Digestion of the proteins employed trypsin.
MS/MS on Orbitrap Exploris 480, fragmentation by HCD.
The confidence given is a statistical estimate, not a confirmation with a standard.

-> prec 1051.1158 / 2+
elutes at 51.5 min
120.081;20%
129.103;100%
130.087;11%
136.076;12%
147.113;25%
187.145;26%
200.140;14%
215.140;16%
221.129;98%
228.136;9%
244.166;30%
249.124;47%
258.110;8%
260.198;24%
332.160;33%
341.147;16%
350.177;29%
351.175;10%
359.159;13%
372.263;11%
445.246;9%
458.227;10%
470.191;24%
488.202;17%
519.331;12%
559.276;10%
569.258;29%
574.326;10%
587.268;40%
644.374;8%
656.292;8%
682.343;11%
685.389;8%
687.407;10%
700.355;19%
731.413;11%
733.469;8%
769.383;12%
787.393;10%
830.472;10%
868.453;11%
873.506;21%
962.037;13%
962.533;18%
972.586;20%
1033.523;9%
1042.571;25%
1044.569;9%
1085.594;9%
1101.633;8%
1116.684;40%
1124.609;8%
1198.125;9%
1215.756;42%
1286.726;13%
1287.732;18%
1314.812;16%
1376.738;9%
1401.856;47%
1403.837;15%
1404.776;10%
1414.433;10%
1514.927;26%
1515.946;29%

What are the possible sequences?
ETGAEVISVVGNVITIFKPK
Estimated confidence: strong

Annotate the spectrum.
147.113 (y1), 244.166 (y2), 372.263 (y3), 519.331 (y4), 733.469 (y6), 1116.684 (y10), 1215.756 (y11), 1314.812 (y12), 1401.856 (y13), 1514.927 (y14), 359.159 (b4), 488.202 (b5), 587.268 (b6), 700.355 (b7), 787.393 (b8), 129.103 (y1-H2O), 130.087 (y1-NH3), 341.147 (b4-H2O), 470.191 (b5-H2O), 569.258 (b6-H2O), 682.343 (b7-H2O), 769.383 (b8-H2O), 868.453 (b9-H2O), 559.276 (a6), 187.145 (internal IT-CO), 215.140 (internal IT), 258.110 (internal GAE), 120.081 (immonium F)

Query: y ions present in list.
y1, y2, y3, y4, y6, y10, y11, y12, y13 and y14.